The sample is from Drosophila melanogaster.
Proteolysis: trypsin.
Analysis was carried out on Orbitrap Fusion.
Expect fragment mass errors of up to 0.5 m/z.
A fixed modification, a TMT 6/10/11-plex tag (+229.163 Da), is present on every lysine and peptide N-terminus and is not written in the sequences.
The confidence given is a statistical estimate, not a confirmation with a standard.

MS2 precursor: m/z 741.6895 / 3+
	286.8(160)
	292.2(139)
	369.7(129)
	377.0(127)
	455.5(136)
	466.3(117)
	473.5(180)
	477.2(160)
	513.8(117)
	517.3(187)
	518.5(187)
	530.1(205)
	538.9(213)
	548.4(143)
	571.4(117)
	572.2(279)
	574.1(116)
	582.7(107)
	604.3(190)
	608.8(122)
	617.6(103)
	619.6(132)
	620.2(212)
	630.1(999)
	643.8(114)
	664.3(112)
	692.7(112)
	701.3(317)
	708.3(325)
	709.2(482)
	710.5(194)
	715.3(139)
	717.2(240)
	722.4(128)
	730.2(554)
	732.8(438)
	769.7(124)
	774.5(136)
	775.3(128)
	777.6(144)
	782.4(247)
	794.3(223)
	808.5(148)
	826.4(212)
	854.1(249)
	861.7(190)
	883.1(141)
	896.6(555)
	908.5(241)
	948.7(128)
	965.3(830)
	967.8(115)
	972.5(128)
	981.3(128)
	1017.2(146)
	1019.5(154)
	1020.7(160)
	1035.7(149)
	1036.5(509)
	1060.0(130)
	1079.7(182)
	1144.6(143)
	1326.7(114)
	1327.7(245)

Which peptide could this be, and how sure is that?
NNNPLNYQAGNNYNNNR
How sure: 99%

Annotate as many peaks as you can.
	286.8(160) unknown
	292.2(139) unknown
	369.7(129) unknown
	377.0(127) unknown
	455.5(136) unknown
	466.3(117) unknown
	473.5(180) unknown
	477.2(160) unknown
	513.8(117) unknown
	517.3(187) y4
	518.5(187) unknown
	530.1(205) unknown
	538.9(213) unknown
	548.4(143) unknown
	571.4(117) unknown
	572.2(279) b3
	574.1(116) unknown
	582.7(107) y10(2+)
	604.3(190) unknown
	608.8(122) unknown
	617.6(103) unknown
	619.6(132) unknown
	620.2(212) unknown
	630.1(999) b9(2+)
	643.8(114) unknown
	664.3(112) y11(2+)
	692.7(112) unknown
	701.3(317) unknown
	708.3(325) unknown
	709.2(482) unknown
	710.5(194) unknown
	715.3(139) b11(2+)
	717.2(240) unknown
	722.4(128) unknown
	730.2(554) unknown
	732.8(438) unknown
	769.7(124) unknown
	774.5(136) unknown
	775.3(128) unknown
	777.6(144) unknown
	782.4(247) b5
	794.3(223) y6
	808.5(148) unknown
	826.4(212) y14(2+)
	854.1(249) b13(2+)
	861.7(190) unknown
	883.1(141) unknown
	896.6(555) b6
	908.5(241) y7
	948.7(128) unknown
	965.3(830) y8
	967.8(115) b15(2+)
	972.5(128) unknown
	981.3(128) unknown
	1017.2(146) unknown
	1019.5(154) unknown
	1020.7(160) unknown
	1035.7(149) unknown
	1036.5(509) y9
	1060.0(130) unknown
	1079.7(182) unknown
	1144.6(143) unknown
	1326.7(114) unknown
	1327.7(245) y11